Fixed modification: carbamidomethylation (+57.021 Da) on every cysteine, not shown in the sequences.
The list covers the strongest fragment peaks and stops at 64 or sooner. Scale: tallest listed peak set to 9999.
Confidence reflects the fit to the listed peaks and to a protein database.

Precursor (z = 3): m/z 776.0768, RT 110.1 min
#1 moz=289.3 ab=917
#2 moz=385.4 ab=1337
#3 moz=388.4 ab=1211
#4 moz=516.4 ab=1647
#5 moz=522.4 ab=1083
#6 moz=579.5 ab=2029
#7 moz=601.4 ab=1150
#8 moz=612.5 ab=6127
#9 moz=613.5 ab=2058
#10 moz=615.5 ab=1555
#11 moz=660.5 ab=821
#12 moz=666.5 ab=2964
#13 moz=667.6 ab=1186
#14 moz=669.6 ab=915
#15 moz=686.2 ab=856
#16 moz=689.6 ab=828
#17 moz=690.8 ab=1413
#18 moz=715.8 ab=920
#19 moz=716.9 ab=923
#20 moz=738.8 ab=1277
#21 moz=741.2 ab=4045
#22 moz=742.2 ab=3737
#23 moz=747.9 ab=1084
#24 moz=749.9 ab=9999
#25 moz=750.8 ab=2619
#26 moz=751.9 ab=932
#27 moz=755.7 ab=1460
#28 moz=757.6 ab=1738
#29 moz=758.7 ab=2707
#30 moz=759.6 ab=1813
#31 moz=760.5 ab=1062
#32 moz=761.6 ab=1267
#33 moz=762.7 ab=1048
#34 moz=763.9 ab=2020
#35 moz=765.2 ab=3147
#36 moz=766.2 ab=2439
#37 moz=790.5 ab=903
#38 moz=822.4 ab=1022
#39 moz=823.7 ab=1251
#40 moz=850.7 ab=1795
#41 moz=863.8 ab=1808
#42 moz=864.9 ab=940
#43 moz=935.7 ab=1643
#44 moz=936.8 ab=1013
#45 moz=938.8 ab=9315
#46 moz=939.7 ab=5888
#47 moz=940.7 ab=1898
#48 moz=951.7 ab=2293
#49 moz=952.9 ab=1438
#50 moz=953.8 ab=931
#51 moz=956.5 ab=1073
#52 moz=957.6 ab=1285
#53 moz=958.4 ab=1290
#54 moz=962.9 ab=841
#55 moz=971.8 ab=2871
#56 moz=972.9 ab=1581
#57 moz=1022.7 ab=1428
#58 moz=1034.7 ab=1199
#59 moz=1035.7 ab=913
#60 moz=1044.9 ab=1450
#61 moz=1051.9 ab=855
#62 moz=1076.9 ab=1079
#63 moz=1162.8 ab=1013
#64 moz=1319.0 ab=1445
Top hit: LRSEDLLEQGYATALSGHPLR
Estimated probability: 99%
PTMs: none
Monoisotopic mass: 2325.2077 Da
Precursor mass error: +0.4 ppm
Explained intensity: 34%
Cleavages seen: 10 of 20
Precursor neutral mass: 2325.209 Da
What each peak is: 385.4 = y3; 522.4 = y4; 579.5 = y5; 666.5 = y6; 850.7 = y8; 951.7 = y9; 1022.7 = y10; 686.2 = y13++; 863.8 = y16++; 601.4 = b5; 956.5 = b8; 971.8 = b18++; 1076.9 = b20++; 761.6 = y7-H2O; 938.8 = b8-H2O; 738.8 = y20+++ or b13++; 667.6 = y6 M+1; 939.7 = b8-H2O M+1; 952.9 = y9 M+1

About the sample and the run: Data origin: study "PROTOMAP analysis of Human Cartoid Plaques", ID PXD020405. Derived from Homo sapiens. The sample: material: carotid atherosclerotic plaque tissue; clinical group: carotid atherosclerosis; method: SDS-PAGE in-gel tryptic digest, label-free LC-MS/MS; fraction: gel band 1. Digested with trypsin. Fragmentation used: CID. Fragments were measured at unit resolution, so match them within 0.5 m/z.